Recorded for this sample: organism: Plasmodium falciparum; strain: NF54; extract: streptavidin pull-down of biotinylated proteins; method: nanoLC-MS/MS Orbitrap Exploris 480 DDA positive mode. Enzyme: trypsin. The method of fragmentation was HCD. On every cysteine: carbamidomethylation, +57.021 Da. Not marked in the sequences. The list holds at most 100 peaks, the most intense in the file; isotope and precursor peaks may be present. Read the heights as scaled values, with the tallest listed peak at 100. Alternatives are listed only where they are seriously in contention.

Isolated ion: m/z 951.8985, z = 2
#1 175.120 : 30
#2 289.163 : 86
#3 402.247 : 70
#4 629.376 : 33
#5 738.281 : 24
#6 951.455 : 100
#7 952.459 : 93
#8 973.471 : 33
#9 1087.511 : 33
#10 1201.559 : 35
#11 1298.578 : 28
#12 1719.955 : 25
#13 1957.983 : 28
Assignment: DDNENNNNNDDNIINR
Posterior probability: 90%
Modified residues: none | Molecular formula: C71H111N27O35 | Precursor error: +4.7 ppm | Explained intensity: 56% | Precursor neutral mass: 1901.782 Da | Residues whose order the peaks leave open: D1-N6, N9-D11, N12-I13
Matched peaks:
m/z 175.120: y(1)
m/z 289.163: y(2)
m/z 402.247: y(3)
m/z 629.376: y(5)
m/z 973.471: y(8)
m/z 1087.511: y(9)
m/z 1201.559: y(10)
m/z 1298.578: y(11)-NH3